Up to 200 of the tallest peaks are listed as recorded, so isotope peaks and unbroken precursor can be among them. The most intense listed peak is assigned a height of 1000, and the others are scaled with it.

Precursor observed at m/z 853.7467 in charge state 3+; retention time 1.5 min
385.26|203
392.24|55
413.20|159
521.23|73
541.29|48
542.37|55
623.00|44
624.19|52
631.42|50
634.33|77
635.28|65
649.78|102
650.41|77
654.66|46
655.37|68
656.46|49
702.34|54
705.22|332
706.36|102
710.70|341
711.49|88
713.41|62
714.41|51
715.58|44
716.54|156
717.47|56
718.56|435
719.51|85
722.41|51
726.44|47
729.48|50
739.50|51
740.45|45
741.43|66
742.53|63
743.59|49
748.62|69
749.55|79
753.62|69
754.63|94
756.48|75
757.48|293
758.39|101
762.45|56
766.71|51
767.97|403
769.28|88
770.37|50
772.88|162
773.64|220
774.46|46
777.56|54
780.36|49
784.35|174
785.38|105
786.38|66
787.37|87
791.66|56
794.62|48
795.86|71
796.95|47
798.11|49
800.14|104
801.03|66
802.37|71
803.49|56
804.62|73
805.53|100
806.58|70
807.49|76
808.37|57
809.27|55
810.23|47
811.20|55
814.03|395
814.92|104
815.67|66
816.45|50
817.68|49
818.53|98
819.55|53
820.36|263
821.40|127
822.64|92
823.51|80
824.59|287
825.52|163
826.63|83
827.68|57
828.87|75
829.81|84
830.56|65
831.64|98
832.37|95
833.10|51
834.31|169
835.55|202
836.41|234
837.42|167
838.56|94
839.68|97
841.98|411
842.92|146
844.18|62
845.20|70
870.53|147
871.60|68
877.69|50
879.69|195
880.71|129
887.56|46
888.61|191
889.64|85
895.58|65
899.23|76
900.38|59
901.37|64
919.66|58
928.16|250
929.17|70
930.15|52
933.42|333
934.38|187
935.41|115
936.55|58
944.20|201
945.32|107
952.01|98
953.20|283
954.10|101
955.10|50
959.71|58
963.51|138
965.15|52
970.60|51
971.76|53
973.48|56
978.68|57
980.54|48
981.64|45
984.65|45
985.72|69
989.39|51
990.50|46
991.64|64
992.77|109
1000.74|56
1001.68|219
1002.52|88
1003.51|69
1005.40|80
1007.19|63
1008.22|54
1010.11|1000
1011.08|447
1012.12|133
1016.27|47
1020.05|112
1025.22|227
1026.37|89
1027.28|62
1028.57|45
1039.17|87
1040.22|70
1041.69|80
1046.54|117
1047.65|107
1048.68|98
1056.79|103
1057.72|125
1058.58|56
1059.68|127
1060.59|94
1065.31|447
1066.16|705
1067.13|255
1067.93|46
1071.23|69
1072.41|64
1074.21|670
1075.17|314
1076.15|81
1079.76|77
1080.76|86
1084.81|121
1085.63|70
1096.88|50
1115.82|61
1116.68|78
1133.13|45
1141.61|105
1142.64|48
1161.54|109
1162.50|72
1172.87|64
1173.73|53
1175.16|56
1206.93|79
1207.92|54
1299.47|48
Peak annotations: nothing assigned
Proposed peptides: unassigned

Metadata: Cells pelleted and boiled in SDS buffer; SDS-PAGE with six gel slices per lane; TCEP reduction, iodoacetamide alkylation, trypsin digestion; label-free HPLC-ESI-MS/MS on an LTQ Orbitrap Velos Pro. Cleavage enzyme: trypsin. Acquisition instrument: LTQ Orbitrap Velos. Fragment masses are of low resolution, good to about 0.5 m/z.